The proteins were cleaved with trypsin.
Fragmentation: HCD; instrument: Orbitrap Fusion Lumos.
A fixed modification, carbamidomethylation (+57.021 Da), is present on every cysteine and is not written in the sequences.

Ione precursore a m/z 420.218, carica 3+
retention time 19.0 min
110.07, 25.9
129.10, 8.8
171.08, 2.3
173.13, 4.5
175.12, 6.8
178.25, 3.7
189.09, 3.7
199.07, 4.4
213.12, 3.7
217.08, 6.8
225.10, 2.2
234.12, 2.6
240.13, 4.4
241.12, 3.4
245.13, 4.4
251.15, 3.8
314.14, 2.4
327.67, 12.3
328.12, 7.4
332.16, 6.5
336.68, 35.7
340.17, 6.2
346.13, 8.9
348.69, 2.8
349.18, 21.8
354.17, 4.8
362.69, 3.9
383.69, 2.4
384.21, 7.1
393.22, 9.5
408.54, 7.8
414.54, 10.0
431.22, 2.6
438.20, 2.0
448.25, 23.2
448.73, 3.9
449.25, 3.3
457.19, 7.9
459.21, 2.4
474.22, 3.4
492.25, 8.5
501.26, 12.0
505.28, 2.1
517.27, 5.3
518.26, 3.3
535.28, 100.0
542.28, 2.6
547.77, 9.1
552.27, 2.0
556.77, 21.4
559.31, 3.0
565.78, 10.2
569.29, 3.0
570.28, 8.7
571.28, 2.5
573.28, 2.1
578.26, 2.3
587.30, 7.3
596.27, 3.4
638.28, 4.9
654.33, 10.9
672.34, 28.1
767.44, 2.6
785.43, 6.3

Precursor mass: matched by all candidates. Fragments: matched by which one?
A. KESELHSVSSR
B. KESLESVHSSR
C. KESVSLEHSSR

A fits best. A count of matched b and y ions gives 13 for A, 7 for B and 4 for C.

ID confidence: secure
Assigned peaks: 535.28 y5, 336.68 y6++, 672.34 y6, 110.07 immonium H, 448.25 y4, 349.18 y3, 556.77 y10-H2O++, 327.67 y6-H2O++, 501.26 y9++, 654.33 y6-H2O, 565.78 y10++, 414.54 parent-NH3+++, 393.22 y7++, 346.13 internal ESE, 570.28 b5-NH3, 492.25 y9-H2O++, 457.19 b4-NH3, 328.12 internal ESE-H2O, 587.30 b5, 384.21 y7-H2O++, 175.12 y1, 217.08 internal ES, 332.16 y3-NH3, 785.43 y7, 517.27 y5-H2O, 354.17 b6-NH3++, 240.13 b2-H2O, 245.13 y2-NH3, 199.07 internal ES-H2O, 362.69 b6++, 448.73 y8-H2O++, 251.15 internal LH, 189.09 internal ES-CO, 474.22 b4, 241.12 b2-NH3, 518.26 y5-NH3, 559.31 a5, 569.29 b5-H2O, 459.21 internal ESEL, 225.10 internal HS